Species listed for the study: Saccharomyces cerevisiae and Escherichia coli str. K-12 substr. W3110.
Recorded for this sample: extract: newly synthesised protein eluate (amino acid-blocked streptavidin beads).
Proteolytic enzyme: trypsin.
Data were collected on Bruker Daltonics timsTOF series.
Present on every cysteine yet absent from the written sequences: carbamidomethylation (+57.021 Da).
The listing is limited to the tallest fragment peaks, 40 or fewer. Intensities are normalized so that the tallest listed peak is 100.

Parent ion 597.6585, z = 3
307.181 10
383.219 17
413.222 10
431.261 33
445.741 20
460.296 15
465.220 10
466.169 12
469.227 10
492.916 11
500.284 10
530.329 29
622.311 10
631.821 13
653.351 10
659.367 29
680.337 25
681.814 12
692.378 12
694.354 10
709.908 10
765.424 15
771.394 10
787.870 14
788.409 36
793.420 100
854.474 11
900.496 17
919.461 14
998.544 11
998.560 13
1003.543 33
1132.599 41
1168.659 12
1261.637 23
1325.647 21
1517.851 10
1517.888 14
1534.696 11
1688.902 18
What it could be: {"TGDVIHGLPLEEVAGGKV": "99%"}
Calculated monoisotopic mass: 1789.9574 Da; Precursor mass error: -2.1 ppm; Cleavages seen: 11 of 17; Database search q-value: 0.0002; Organism: Escherichia coli; Observed mass: 1789.954 Da
Assigned peaks:
ion	m/z
y5+	431.261
b9++	445.741
internal PLEE	469.227
y6+	530.329
b12-H2O++	622.311
y13++	653.351
y7+	659.367
b7+	680.337
y14++	709.908
a8+	765.424
y8-NH3+	771.394
y8+	788.409
b8+	793.420
y10+	998.544
b10+	1003.543
b11+	1132.599
y12+	1168.659
b12+	1261.637
y15+	1517.851